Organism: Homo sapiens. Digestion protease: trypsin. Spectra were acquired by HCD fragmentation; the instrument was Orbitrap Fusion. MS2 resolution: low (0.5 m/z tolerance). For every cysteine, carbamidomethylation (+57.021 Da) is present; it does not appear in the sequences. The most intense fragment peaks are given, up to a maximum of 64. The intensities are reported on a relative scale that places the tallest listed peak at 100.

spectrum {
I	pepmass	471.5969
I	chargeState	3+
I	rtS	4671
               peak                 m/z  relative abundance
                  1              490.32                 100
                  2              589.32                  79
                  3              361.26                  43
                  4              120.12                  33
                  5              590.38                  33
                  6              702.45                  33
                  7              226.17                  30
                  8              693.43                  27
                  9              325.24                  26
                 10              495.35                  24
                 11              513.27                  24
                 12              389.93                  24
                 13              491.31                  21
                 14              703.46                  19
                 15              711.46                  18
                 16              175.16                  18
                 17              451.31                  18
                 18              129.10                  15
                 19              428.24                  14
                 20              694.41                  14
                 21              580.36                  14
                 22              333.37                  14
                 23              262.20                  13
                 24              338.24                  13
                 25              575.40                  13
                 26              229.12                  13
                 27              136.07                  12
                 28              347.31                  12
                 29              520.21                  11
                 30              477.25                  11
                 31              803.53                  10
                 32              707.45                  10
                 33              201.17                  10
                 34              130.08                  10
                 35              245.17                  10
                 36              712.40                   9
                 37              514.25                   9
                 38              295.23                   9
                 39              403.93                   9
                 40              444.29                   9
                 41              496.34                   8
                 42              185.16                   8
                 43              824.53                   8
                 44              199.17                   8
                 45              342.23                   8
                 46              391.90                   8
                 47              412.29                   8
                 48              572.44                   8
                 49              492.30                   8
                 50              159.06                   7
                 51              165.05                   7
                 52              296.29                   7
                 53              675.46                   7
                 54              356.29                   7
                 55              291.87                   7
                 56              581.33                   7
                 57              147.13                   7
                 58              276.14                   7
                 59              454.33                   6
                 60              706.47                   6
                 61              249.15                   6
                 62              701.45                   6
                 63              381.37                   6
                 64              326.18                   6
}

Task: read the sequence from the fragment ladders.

The 3+ precursor at m/z 471.5969 corresponds to a neutral mass of 1411.769 Da.

Starting from water plus a proton (19.018), the y series reads from the C-terminus:
y1 175.16: +156.14 = R
y2 262.20: +87.04 = S
y3 361.26: +99.06 = V
y4 490.32: +129.06 = E
y5 589.32: +99.00 = V
y6 702.45: +113.13 = L/I
y7 803.53: +101.08 = T
Whole peptide (MH+) minus the last y ion: 609.25 = an unresolved gap

In the b series, reading runs from the N-terminus and begins at a proton (1.007):
b2 226.17: +225.16 = possibly K/Q + P (order not shown)
b3 325.24: +99.07 = V
b4 412.29: +87.05 = S
b5 513.27: +100.98 = T
b7 711.46: +198.19 = possibly P + T, or V + V (order not shown)
b8 824.53: +113.07 = L/I

b 513.27 plus y 803.53 differs from the neutral mass plus two protons by 96.98 = P

What the steps support is [gap 225.16]VSTPTLVEVSR; they leave the rest open. Any L could be I.

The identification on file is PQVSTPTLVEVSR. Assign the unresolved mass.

Gap 225.16 -> PQ (225.111)
Total: 1411.767 Da calculated, 1411.769 Da from the precursor.

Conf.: 99%
Peaks accounted for: y1 175.16, b2 226.17, y2-NH3 245.17, y2 262.20, y5²⁺ 295.23, b3 325.24, b7-H2O²⁺ 347.31, b7²⁺ 356.29, y3 361.26, b8-H2O²⁺ 403.93, b4 412.29, y4 490.32, y4 M+1 491.31, b5 513.27, b5 M+1 514.25, y5-NH3 572.44, y5 589.32, y5 M+1 590.38, b7-H2O 693.43, b7-H2O M+1 694.41, y6 702.45, y6 M+1 703.46, b7 711.46, b7 M+1 712.40, y7 803.53, b8 824.53